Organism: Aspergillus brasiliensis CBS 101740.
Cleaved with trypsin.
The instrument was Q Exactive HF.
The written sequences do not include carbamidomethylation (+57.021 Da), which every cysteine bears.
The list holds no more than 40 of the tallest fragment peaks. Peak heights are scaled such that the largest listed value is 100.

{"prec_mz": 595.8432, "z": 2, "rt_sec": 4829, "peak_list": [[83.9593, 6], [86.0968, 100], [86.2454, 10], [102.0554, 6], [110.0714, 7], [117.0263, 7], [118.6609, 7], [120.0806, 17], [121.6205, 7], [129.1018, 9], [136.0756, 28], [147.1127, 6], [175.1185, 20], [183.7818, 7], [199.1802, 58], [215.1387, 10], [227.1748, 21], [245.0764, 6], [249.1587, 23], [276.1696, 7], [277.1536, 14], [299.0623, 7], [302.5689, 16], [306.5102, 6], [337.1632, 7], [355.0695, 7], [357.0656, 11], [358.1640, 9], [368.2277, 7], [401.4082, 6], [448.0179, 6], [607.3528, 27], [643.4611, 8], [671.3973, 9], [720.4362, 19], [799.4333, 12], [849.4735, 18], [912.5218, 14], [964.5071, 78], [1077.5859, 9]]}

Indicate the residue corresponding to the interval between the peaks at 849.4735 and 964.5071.
The two peaks differ by 115.0336; this matches aspartate (D), residue mass 115.0269.

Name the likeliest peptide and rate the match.
LLDELTLFAR [near certain, 99%]

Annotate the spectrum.
86.0968 → immonium L/I
102.0554 → immonium E
120.0806 → immonium F
175.1185 → y1+
199.1802 → a2+
215.1387 → int(LT)
227.1748 → b2+
245.0764 → int(DE)
607.3528 → y5+
720.4362 → y6+
849.4735 → y7+
964.5071 → y8+
1077.5859 → y9+

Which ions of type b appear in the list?
b2.

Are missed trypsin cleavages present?
Zero missed sites.

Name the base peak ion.
That peak, m/z 86.0968, is immonium L/I: the immonium ion of leucine or isoleucine.

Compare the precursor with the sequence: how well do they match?
Compared with the calculated m/z (595.8426), the error amounts to +1.0 ppm.